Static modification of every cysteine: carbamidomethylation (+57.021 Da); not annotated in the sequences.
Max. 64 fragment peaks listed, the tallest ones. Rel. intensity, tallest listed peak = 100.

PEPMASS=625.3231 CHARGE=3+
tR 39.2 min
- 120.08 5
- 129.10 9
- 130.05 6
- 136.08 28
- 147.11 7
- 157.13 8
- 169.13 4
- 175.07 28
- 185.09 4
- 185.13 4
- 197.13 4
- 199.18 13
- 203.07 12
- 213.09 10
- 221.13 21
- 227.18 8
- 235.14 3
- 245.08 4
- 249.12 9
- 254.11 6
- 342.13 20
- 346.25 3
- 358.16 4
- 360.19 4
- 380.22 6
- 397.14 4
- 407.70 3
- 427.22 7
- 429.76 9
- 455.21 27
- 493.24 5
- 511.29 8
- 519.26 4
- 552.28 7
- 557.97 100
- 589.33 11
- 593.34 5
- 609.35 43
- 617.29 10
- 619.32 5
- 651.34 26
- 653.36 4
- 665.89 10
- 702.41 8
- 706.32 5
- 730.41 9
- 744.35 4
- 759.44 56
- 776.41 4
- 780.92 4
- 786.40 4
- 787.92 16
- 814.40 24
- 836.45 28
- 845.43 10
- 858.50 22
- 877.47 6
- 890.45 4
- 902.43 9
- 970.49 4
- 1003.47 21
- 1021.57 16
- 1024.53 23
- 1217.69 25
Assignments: 147.11 (y1 +K) | 346.25 (y3 +AK) | 589.33 (y5 +NE) | 702.41 (y6 +I) | 759.44 (y7 +G) | 380.22 (y7^2) | 858.50 (y8 +V) | 429.76 (y8^2) | 1021.57 (y9 +Y) | 511.29 (y9^2) | 1217.69 (y11 +PV) | 609.35 (y11^2) | 665.89 (y12^2 +L) | 730.41 (y13^2 +E) | 787.92 (y14^2 +D) | 836.45 (y15^2 +P) | 557.97 (y15^3) | 203.07 (b2 +DS) | 129.10 (y1-H2O) | 397.14 (b4-H2O) | 175.07 (a2) | 619.32 (parent-H2O^3) | 169.13 (PV-CO internal) | 185.09 (SP internal) | 197.13 (PV internal) | 213.09 (PD internal) | 245.08 (DE internal) | 342.13 (PDE internal) | 358.16 (DEL internal) | 360.19 (PVY internal) | 455.21 (PDEL internal) | 651.34 (PDELPV internal) | 136.08 (immonium Y)
ID: DSPDELPVYVGINEAKK (very strong)
Mods: none | Calculated monoisotopic mass: 1872.9469 Da | Error: +0.3 ppm | Matched intensity: 70% | Observed mass: 1872.947 Da

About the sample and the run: Sample details: run type: standard. Ions fragmented via HCD. Sample: chemically synthesised peptides.